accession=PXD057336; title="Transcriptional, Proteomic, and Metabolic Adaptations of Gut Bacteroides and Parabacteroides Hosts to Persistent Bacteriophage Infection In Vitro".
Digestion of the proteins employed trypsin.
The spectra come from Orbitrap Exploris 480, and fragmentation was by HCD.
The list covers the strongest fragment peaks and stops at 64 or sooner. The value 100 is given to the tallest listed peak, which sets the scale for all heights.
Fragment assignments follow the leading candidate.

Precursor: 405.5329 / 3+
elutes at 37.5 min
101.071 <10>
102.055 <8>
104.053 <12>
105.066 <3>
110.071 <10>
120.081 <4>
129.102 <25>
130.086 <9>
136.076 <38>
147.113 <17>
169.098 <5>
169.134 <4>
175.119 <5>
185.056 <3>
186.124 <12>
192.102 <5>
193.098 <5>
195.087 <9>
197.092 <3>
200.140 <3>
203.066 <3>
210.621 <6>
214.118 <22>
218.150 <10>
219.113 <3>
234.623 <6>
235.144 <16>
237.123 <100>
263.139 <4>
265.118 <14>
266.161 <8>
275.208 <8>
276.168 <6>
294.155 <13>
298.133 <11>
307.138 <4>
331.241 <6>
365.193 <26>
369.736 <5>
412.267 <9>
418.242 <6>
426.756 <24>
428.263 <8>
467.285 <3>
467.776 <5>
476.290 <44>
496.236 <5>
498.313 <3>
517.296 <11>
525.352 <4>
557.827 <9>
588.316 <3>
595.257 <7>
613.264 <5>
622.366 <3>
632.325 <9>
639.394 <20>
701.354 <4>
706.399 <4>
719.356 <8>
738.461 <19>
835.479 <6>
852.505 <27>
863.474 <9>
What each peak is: y1 147.113, y2 218.150, y5 517.296, y6 632.325, y7 719.356, b2 195.087, b3 294.155, b4 365.193, b5 496.236, y1-H2O 129.102, y1-NH3 130.086, y2-H2O 200.140, a3 266.161, imm. E 102.055, imm. M 104.053, imm. H 110.071
Suggested sequence: GHVAMSDGEIAK (very strong)
Modified residues: none; Molecular formula: C50H83N15O18S; Error: +0.6 ppm; Share of listed intensity explained: 26%; Cleavages seen: 8 of 11; From protein: S-adenosylmethionine synthase (metK, A0A415NB43); Position in protein: 343-354; Protein's organism: Bacteroides intestinalis; Observed mass: 1213.577 Da; Order not fixed by the main ion series: G1-H2, G8-I10
Probably mixed in: TYVNVNIHKK (3+, m/z 405.90): b2 265.118, y2 275.208, y3 412.267, y4 525.352, y5 639.394, y6 738.461, y7 852.505